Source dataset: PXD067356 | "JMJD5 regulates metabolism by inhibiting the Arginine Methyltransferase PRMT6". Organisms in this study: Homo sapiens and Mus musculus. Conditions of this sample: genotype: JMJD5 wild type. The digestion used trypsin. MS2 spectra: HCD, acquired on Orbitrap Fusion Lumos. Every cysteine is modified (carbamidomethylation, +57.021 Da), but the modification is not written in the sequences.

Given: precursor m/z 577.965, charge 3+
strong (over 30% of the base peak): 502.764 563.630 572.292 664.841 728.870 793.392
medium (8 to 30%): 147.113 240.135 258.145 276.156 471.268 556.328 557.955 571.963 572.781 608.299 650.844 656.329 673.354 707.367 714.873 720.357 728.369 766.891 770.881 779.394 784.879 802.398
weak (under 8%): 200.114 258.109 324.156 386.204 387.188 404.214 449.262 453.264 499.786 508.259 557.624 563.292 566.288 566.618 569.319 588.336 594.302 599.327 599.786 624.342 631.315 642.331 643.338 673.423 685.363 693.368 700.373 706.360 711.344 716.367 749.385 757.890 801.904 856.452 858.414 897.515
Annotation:
572.29  prec-NH3 3+
728.87  b12 2+
793.39  b13 2+
664.84  b11 2+
502.76  y8 2+
728.37  b6
608.30  b10 2+
147.11  y1
784.88  b13-NH3 2+
258.15  y2-H2O
720.36  b12-NH3 2+
276.16  y2
571.96  prec-H2O 3+
656.33  b11-NH3 2+
707.37  y12-H2O 2+
766.89  y13 2+
572.78  b9 2+
471.27  b4
387.19  y3-NH3
757.89  y13-H2O 2+
711.34  b6-NH3
716.37  y12 2+
700.37  a6
599.79  b10-NH3 2+
599.33  b5
386.20  y3-H2O
508.26  b8 2+
200.11  b1
588.34  y5
404.21  y3
631.32  y10 2+
856.45  y7-NH3
258.11  internal QE
Candidates: {"[Carbamyl]-RTGIQEMREALQEK": 0.80}